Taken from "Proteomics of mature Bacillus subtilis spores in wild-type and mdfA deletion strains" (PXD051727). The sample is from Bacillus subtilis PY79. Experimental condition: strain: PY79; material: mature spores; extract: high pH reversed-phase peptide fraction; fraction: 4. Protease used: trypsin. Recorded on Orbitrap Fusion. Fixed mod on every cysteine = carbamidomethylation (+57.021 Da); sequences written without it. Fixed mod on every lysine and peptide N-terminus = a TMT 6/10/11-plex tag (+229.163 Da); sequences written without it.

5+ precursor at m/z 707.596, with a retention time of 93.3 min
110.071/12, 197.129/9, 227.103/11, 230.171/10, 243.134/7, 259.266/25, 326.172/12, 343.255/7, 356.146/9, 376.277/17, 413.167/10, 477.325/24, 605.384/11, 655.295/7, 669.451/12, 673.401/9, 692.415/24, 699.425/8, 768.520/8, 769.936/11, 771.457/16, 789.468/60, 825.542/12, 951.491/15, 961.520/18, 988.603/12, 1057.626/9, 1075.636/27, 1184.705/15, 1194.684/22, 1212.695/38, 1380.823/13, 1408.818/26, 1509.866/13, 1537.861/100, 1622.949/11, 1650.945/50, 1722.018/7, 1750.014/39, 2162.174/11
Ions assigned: y1 at 376.28 | y2 at 477.33 | y3 at 605.38 | y4 at 692.42 | y5 at 789.47 | b1 at 343.26 | b4 at 669.45 | b5 at 768.52 | b6 at 825.54 | b7 at 988.60 | b8 at 1075.64 | b9 at 1212.70 | b11 at 1408.82 | b12 at 1537.86 | b13 at 1650.95 | b14 at 1750.01 | b18 at 2162.17 | y5-H2O at 771.46 | b8-H2O at 1057.63 | b9-H2O at 1194.68 | a9 at 1184.71 | a11 at 1380.82 | a12 at 1509.87 | a13 at 1622.95 | a14 at 1722.02 | PV internal at 197.13 | PE internal at 227.10 | EI internal at 243.13 | PVE internal at 326.17 | PEE internal at 356.15 | PEEG internal at 413.17 | PEEGIE internal at 655.30 | Imm-H at 110.07 | tag ion at 230.17
Possible sequences:
  LVLNVGYSHPVEIVPEEGIEIEVPSQTK	confident
Mods: only the fixed ones
Elemental formula: C155[13C]8H263N35[15N]2O49
Calculated mass: 3532.9434 Da
Intensity explained: 89%
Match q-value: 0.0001
From protein: Large ribosomal subunit protein uL6 (rplF, P46898)
Position in protein: 104-131
Order not fixed by the main ion series: V2-N4, P10-V11, P15-G18, I19-V23